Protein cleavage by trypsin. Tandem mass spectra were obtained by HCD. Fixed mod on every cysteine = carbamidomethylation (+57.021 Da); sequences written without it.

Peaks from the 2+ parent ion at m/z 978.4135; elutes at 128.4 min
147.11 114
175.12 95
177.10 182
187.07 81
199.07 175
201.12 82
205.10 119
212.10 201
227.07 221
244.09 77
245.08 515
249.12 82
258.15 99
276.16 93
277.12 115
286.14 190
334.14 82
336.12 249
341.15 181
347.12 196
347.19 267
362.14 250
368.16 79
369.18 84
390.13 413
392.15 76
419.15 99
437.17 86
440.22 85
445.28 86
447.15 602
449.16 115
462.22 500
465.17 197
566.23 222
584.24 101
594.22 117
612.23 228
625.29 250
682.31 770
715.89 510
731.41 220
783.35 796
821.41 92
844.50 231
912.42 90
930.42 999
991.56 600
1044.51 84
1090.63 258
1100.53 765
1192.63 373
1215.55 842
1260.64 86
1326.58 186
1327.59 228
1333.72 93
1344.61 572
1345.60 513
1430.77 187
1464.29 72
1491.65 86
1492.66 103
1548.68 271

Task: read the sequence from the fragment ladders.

Given a precursor m/z of 978.4135 and a charge of 2+, the neutral mass equals 1954.812 Da.

y ions: C-terminus first, starting mass water plus a proton (19.018):
y1 147.11: +128.09 = K
y2 276.16: +129.05 = E
y3 347.19: +71.03 = A
y4 462.22: +115.03 = D
y5 625.29: +163.07 = Y
y6 682.31: +57.02 = G
y7 783.35: +101.04 = T
y8 930.42: +147.07 = F
y10 1100.53: +170.11 = a gap that may be A + V, or G + L/I (this step gives no order)
y11 1215.55: +115.02 = D
y12 1344.61: +129.06 = E
y14 1548.68: +204.07 = a gap that may be F + G, or G + M(+15.99) (this step gives no order)
Remainder from the last y ion to MH+: 407.14 = residues not identified by this step

In the b series, reading runs from the N-terminus and begins at a proton (1.007):
b2 245.08: +244.07 = a gap that may be D + E, or M(+15.99) + P (this step gives no order)
b4 465.17: +220.09 = a gap that may be G + Y (this step gives no order)
b5 612.23: +147.06 = F

Across the two ladders, b 245.08 to the complement of y 1548.68: 163.07 = Y
Across the two ladders, b 465.17 to the complement of y 1548.68: 57.02 = G

These steps get as far as (244.07 Da)YGFED(170.11 Da)FTGYDAEK, leaving the gaps open.

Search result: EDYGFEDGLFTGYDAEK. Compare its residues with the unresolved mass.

ED weighs 244.070, for the gap of 244.07.
GL weighs 170.106, for the gap of 170.11.
Peptide mass: 1954.811 Da (calculated).

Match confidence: 99%
Fragment ions: y1 at 147.11; int. GF-CO at 177.10; int. DA at 187.07; int. GF at 205.10; b2-H2O at 227.07; b2 at 245.08; int. FT at 249.12; y2-H2O at 258.15; y2 at 276.16; int. FE at 277.12; int. DGL at 286.14; int. GFE at 334.14; int. DYG at 336.12; y3 at 347.19; int. YGF at 368.16; b3-H2O at 390.13; int. FED at 392.15; a4 at 437.17; b4-H2O at 447.15; int. GFED at 449.16; y4 at 462.22; b4 at 465.17; a5 at 584.24; b5-H2O at 594.22; b5 at 612.23; y5 at 625.29; y6 at 682.31; y7 at 783.35; y8-H2O at 912.42; y8 at 930.42; y10 at 1100.53; y11 at 1215.55; y12-H2O at 1326.58; y12-NH3 at 1327.59; y12 at 1344.61; y13 at 1491.65; y13 isotope at 1492.66; y14 at 1548.68